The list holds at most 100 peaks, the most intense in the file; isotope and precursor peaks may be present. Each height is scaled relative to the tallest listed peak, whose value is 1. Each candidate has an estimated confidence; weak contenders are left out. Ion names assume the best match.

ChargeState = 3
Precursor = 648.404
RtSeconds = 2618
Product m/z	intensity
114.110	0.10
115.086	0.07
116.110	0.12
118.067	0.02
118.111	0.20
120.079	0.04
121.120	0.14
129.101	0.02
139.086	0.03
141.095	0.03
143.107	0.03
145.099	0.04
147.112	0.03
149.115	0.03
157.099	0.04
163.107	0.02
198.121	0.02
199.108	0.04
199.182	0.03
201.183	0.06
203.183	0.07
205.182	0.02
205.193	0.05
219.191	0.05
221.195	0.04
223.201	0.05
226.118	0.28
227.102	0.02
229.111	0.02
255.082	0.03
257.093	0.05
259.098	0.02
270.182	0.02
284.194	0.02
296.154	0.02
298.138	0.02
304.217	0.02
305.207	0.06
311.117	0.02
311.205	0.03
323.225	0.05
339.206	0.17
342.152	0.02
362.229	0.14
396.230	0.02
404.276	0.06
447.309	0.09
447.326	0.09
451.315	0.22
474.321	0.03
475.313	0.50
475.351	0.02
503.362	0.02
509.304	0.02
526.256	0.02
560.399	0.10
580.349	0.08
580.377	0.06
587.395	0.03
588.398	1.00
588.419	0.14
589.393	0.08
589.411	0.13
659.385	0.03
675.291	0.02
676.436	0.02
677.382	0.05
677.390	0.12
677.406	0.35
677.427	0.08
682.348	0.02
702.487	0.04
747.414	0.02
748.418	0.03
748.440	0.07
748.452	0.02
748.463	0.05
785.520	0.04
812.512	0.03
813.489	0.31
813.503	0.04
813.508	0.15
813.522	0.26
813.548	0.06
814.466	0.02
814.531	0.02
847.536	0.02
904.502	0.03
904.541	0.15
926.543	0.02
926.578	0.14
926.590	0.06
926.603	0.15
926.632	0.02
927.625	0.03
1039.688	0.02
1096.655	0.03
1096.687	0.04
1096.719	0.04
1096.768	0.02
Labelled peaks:
  114.110 reporter
  116.110 reporter
  118.111 reporter
  121.120 reporter
  198.121 PQ-CO internal
  199.108 PE-CO internal
  226.118 PQ internal
  227.102 PE internal
  284.194 LIG internal
  298.138 APE internal
  339.206 y3++
  362.229 b1
  447.326 a2
  451.315 y1
  475.313 b2
  509.304 y7++
  560.399 a3
  580.349 y2
  588.398 b3
  659.385 y3-H2O
  677.406 y3
  748.452 y4
  813.508 b5
  904.541 y6
  926.603 b6
  1039.688 b7
  1096.719 b8
Assignment: (+304.21)-GLIPQLIGVAPEK(+304.21) (55%); else (+304.21)-GLLPQLLGVAPEK(+304.21) (45%)
Precursor neutral mass: 1942.190 Da

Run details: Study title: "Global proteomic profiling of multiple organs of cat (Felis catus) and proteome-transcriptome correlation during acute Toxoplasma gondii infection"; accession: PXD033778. Sample source (organism): Felis catus. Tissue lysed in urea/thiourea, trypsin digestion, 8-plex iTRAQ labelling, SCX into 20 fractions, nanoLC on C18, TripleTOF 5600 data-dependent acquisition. Conditions of this sample: time: 7 days post-infection. Protease for the digest: trypsin. Recorded on TripleTOF 5600.